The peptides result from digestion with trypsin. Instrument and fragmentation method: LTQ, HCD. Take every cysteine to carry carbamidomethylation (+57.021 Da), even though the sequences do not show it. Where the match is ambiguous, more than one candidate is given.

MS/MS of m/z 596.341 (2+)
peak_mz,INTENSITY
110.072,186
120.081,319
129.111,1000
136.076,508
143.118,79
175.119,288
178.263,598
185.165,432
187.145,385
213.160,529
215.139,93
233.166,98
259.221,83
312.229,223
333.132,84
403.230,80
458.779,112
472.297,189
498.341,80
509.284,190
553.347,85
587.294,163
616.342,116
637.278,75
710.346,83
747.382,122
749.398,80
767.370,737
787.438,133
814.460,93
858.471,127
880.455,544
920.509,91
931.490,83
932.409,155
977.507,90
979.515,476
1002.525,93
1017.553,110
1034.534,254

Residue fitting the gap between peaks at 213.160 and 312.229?
Difference 99.069, in line with valine (V) (residue mass 99.068).

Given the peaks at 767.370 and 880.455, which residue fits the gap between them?
The match is leucine or isoleucine (L/I): gap 113.085, residue mass 113.084.

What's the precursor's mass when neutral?
Neutral mass = 2 × (m/z − 1.00728) = 1190.667 Da.

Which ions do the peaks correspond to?
120.08: immonium F, 175.12: y1, 185.17: a2, 213.16: b2, 312.23: b3, 710.35: y6, 767.37: y7, 880.46: y8, 979.52: y9

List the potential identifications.
VLVIGAETFSR
Est. probability: 99%
Other candidates: none in contention